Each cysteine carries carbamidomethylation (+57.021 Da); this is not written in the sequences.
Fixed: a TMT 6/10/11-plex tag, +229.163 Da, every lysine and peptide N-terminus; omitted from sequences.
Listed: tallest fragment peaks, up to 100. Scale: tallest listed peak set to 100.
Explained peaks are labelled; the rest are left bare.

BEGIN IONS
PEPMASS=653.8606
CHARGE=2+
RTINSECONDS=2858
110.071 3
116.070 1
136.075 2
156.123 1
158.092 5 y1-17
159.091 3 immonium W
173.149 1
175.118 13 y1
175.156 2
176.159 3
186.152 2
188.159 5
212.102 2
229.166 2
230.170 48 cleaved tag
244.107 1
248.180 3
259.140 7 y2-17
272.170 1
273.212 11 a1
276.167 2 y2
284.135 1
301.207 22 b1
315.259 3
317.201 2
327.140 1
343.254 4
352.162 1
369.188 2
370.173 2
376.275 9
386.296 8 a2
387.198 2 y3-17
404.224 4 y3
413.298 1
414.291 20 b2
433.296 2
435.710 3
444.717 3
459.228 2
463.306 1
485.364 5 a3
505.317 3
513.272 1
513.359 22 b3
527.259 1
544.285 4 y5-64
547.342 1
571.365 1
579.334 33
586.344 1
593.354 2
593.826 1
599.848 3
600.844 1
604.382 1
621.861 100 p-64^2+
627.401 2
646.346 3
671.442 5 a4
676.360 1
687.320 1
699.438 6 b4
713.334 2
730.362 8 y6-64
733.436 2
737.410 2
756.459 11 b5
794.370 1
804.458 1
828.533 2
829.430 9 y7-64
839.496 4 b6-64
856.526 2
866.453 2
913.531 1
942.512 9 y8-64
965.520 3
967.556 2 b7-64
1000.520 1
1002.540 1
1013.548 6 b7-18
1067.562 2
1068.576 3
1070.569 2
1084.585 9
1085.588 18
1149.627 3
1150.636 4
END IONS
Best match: AIVWGM[Oxidation]QTR (confidence 99%)
Modifications: oxidation on M6
Chemical formula: C55[13C]4H96N15[15N]O15S
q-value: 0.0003
Order not fixed by the main ion series: none

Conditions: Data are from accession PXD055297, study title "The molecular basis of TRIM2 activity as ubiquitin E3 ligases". Species in the dataset: Homo sapiens and Mus musculus. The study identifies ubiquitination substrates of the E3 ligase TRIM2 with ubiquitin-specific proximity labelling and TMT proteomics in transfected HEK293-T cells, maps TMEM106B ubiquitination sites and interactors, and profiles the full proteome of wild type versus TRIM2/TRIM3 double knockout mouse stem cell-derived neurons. Conditions of this sample: method: TMT isobaric labelling, high pH reversed-phase fractionation, nanoLC-MS/MS DDA; fraction: fraction 3. Proteins were proteolysed with trypsin. The spectra were recorded with HCD fragmentation.